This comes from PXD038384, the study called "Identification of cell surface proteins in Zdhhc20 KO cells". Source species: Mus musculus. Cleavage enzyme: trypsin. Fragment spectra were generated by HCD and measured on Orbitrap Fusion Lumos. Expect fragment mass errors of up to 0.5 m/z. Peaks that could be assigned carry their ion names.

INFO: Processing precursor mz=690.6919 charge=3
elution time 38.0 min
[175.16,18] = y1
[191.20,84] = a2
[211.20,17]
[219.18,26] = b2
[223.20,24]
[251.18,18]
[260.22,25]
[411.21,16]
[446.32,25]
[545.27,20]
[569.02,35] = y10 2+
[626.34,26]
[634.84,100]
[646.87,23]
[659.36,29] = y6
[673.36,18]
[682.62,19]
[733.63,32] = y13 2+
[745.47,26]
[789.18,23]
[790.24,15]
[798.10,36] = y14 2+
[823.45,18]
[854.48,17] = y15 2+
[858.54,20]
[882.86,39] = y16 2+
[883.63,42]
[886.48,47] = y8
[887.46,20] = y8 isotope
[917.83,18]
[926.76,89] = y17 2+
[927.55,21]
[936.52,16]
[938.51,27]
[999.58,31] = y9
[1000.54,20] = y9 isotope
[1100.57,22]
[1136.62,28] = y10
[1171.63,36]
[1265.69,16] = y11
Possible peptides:
- AFSGLESLEHLNLGENAIR: 99%
PTMs: none | Formula: C90H144N26O30 | Calculated mass: 2069.0542 Da | Mass error: -0.1 ppm | Bonds covered: 11 of 18 | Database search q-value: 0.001 | Taxon: Mus musculus | Precursor neutral mass: 2069.054 Da | Stretches of unproven order: A1-F2, S7-L8, N12-L13, G14-I18